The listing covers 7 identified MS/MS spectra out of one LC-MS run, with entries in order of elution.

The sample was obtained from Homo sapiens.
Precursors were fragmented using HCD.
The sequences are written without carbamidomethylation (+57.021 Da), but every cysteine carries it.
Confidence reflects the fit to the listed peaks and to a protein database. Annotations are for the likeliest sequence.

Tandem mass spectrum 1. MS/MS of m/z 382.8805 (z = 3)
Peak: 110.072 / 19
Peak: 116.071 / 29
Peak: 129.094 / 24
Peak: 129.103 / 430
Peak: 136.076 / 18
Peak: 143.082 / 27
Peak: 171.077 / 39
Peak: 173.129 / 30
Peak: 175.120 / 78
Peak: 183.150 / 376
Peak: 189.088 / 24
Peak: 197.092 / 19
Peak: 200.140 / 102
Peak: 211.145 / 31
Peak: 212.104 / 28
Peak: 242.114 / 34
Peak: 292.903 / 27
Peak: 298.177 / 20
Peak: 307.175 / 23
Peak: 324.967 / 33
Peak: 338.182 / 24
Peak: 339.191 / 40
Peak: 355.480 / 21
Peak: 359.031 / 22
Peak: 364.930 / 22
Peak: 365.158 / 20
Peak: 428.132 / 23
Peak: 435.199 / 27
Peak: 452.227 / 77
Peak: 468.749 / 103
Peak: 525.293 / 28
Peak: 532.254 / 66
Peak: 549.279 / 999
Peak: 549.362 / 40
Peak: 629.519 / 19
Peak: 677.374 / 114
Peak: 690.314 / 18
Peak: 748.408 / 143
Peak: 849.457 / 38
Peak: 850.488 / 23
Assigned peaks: {"y1 +R": 175.120, "y2 +Y": 338.182, "y3 +N": 452.227, "y4 +P": 549.279, "y5 +K": 677.374, "y5(2+)": 339.191, "y6 +A": 748.408, "y7 +T": 849.457, "y8(2+) +S": 468.749, "y9(2+) +I": 525.293, "b2 +PI": 211.145, "b3 +S": 298.177, "y3-17": 435.199, "y4-17": 532.254, "a2": 183.150, "internal-ST-18": 171.077, "internal-ST": 189.088, "internal-AK": 200.140, "internal-PN": 212.104, "imm Y": 136.076}
Best hit: PISTAKPNYR (confident, 99%)
Monoisotopic mass: 1145.6193 Da
Intensity explained: 72%
From protein: Pro-interleukin-16 (IL16, Q14005)
Order taken from the database: none

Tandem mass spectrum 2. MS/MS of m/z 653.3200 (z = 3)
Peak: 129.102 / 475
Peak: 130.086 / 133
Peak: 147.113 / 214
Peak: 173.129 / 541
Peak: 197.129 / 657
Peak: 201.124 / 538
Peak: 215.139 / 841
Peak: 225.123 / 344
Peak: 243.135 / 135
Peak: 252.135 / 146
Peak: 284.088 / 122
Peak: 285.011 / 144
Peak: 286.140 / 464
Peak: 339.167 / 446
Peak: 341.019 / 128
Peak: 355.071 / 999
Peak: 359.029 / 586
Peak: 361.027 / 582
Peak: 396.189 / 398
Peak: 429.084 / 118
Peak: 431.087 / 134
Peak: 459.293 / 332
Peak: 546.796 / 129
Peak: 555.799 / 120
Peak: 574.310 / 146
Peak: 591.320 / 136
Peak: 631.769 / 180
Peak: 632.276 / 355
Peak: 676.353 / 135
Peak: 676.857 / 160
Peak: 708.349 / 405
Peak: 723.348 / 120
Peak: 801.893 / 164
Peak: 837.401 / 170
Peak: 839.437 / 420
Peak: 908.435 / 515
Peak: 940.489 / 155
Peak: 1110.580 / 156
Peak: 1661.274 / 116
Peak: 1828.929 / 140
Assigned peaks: {"y1 +K": 147.113, "y4 +ALQ": 459.293, "y5 +D": 574.310, "y7 +HQ": 839.437, "y8 +T": 940.489, "y10 +GL": 1110.580, "y10(2+)": 555.799, "y11(2+) +A": 591.320, "y13(2+) +SM(ox)": 708.349, "b2 +EL": 243.135, "y1-18": 129.102, "y1-17": 130.086, "y10-18(2+)": 546.796, "y13-64(2+)": 676.353, "b2-18": 225.123, "b3-18": 339.167, "b4-18": 396.189, "a2": 215.139, "y13-64(2+) 13C": 676.857}
Best hit: ELNGESM(ox)AGLTHQDALQK (probable, 90%)
Monoisotopic mass: 1956.9211 Da
Intensity explained: 43%
From protein: Pro-interleukin-16 (IL16, Q14005)
Order taken from the database: E1-L2, N3-E5, S6-M7, G9-L10, H12-Q13, A15-Q17

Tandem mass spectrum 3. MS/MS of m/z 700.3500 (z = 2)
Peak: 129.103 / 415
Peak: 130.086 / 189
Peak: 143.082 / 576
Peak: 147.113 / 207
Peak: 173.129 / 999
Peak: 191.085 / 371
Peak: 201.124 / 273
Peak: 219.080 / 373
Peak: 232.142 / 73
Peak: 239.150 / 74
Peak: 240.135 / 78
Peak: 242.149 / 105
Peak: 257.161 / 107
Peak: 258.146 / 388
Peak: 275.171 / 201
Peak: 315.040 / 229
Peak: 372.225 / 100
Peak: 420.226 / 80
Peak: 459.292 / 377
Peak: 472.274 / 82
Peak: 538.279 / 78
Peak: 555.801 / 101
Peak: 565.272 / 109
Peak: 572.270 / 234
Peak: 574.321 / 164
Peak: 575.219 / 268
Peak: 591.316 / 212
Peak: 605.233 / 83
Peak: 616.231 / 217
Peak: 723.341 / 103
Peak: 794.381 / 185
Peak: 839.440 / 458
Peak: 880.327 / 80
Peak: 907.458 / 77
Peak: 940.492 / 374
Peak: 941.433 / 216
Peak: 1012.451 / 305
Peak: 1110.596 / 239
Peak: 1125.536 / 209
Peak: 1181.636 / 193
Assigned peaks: {"y1 +K": 147.113, "y2 +Q": 275.171, "y4 +AL": 459.292, "y5 +D": 574.321, "y7 +HQ": 839.440, "y7(2+)": 420.226, "y8 +T": 940.492, "y10 +GL": 1110.596, "y10(2+)": 555.801, "y11 +A": 1181.636, "y11(2+)": 591.316, "b2 +SM": 219.080, "b10": 1012.451, "b11 +L": 1125.536, "y1-18": 129.103, "y1-17": 130.086, "y2-18": 257.161, "y2-17": 258.146, "a2": 191.085, "internal-LQ": 242.149}
Best hit: SMAGLTHQDALQK (probable, 90%)
Monoisotopic mass: 1398.6925 Da
Intensity explained: 55%
From protein: Pro-interleukin-16 (IL16, Q14005)
Order taken from the database: S1-M2, G4-L5, H7-Q8

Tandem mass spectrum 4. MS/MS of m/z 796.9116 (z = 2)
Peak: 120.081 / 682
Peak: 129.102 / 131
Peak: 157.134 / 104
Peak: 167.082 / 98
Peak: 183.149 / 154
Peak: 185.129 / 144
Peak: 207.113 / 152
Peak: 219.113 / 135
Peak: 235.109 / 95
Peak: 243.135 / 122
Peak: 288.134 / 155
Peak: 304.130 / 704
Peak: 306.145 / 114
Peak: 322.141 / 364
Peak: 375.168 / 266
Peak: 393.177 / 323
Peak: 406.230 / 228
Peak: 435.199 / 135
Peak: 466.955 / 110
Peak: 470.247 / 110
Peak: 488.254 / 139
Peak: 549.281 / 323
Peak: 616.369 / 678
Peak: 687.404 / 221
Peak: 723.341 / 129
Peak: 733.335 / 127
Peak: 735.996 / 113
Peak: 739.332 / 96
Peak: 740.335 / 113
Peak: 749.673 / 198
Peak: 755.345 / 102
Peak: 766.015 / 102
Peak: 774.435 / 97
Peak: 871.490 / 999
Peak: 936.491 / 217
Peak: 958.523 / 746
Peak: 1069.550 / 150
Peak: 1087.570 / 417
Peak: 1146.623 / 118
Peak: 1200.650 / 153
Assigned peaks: {"y4": 406.230, "y6 +PI": 616.369, "y7 +A": 687.404, "y8 +S": 774.435, "y9 +P": 871.490, "y10 +S": 958.523, "y11 +E": 1087.570, "y12 +L": 1200.650, "b3 +SSF": 322.141, "b4 +A": 393.177, "y1-18": 129.102, "y11-18": 1069.550, "b3-18": 304.130, "b4-18": 375.168, "b5-18": 488.254, "internal-AL-28": 157.134, "internal-AL": 185.129, "internal-SF-28": 207.113, "internal-FA": 219.113, "internal-SF": 235.109, "internal-LE": 243.135, "internal-SFA-18": 288.134, "internal-SFA": 306.145, "imm F": 120.081}
Best hit: SSFALESPSAPISTAK (confident, 99%)
Monoisotopic mass: 1591.8094 Da
Intensity explained: 77%
From protein: Pro-interleukin-16 (IL16, Q14005)
Order taken from the database: S1-F3, P11-I12, S13-K16

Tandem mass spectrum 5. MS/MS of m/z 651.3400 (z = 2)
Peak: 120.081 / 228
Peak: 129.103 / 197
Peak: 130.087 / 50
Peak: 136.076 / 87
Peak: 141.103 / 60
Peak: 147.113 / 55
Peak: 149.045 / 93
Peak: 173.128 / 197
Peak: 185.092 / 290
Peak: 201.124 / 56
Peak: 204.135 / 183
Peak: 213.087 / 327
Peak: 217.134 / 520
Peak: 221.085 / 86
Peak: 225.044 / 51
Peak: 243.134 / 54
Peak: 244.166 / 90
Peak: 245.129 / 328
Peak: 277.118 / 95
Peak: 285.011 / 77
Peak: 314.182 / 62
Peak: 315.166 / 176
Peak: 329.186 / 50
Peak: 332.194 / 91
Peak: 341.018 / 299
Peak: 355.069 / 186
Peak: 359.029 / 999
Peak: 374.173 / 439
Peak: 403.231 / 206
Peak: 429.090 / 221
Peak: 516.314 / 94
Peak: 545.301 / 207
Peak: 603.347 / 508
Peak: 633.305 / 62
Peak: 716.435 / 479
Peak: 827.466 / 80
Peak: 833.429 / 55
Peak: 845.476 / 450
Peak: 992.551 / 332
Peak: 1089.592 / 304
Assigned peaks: {"y1 +K": 147.113, "y2 +G": 204.135, "y3 +Q": 332.194, "y4 +A": 403.231, "y5 +L": 516.314, "y6 +S": 603.347, "y7 +I": 716.435, "y8 +E": 845.476, "y9 +F": 992.551, "y10 +P": 1089.592, "y10(2+)": 545.301, "b2 +PD": 213.087, "y1-18": 129.103, "y1-17": 130.087, "y3-18": 314.182, "y3-17": 315.166, "y8-18": 827.466, "a2": 185.092, "internal-IS-28": 173.128, "internal-IS": 201.124, "internal-PF-28": 217.134, "internal-EI": 243.134, "internal-PF": 245.129, "internal-FE": 277.118, "internal-PFE": 374.173, "imm F": 120.081}
Best hit: PDPFEISLAQGK (confident, 99%)
Monoisotopic mass: 1300.6663 Da
Intensity explained: 71%
From protein: Pro-interleukin-16 (IL16, Q14005)
Order taken from the database: P1-D2

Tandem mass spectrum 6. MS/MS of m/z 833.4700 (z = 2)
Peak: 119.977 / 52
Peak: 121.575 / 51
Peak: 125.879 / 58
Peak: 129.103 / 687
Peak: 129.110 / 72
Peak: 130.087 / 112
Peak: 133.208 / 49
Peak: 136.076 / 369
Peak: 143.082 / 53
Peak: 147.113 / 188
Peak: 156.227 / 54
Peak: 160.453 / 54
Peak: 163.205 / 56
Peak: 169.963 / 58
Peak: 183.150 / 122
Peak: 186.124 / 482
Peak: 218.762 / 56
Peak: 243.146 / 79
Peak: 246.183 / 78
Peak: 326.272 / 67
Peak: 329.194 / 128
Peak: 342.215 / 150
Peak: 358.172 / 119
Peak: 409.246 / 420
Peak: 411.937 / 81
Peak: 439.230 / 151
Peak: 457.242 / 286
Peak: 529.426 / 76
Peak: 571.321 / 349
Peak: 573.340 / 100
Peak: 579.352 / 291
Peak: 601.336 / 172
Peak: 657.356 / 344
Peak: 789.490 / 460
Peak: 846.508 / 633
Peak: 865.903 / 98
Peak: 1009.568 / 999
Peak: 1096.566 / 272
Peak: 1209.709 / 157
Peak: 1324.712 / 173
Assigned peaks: {"y1 +K": 147.113, "y2 +V": 246.183, "y3 +Y": 409.246, "y5 +GI": 579.352, "y7 +PI": 789.490, "y8 +G": 846.508, "y9 +Y": 1009.568, "y11 +SI": 1209.709, "y12 +D": 1324.712, "b4": 342.215, "b5 +D": 457.242, "b7 +SI": 657.356, "b9(2+) +YG": 439.230, "y1-17": 130.087, "a2": 129.103, "a3": 186.124, "internal-GGK": 243.146, "internal-GGKD": 358.172, "imm Y": 136.076}
Best hit: VGGKDSIYGPIGIYVK (probable, 90%)
Monoisotopic mass: 1664.9138 Da
Intensity explained: 75%
From protein: Pro-interleukin-16 (IL16, Q14005)
Order taken from the database: V1-K4, S6-I7, P10-I11, G12-I13

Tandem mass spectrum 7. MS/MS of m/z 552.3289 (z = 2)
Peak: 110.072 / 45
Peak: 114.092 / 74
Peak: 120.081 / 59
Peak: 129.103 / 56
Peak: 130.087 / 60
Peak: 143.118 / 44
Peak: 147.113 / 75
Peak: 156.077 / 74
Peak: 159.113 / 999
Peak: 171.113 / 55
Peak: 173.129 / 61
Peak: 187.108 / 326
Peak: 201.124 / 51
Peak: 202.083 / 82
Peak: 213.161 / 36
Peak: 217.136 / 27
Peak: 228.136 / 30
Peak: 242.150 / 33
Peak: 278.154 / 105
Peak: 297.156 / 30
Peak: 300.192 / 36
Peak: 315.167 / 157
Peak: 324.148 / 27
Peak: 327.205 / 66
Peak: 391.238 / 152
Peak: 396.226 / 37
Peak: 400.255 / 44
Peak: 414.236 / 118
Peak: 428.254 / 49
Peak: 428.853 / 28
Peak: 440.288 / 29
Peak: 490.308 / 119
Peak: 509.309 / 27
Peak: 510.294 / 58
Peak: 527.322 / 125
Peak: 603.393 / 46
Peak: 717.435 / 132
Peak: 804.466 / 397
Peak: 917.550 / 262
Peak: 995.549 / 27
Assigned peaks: {"y1 +K": 147.113, "y2 +M": 278.154, "y3 +L": 391.238, "y4 +V": 490.308, "y5 +I": 603.393, "y6 +N": 717.435, "y7 +S": 804.466, "y8 +I": 917.550, "b2 +SV": 187.108, "b3 +I": 300.192, "y1-18": 129.103, "y1-17": 130.087, "a2": 159.113, "internal-IS-28": 173.129, "internal-IS": 201.124, "internal-SN": 202.083, "internal-VI": 213.161, "internal-NI": 228.136, "internal-ISN-18": 297.156, "internal-ISN": 315.167, "internal-NIV": 327.205, "internal-VISN": 414.236, "internal-ISNI": 428.254, "internal-NIVL": 440.288}
Best hit: SVISNIVLMK (confident, 99%)
Monoisotopic mass: 1102.6420 Da
Intensity explained: 82%
From protein: Pro-interleukin-16 (IL16, Q14005)
Order taken from the database: S1-V2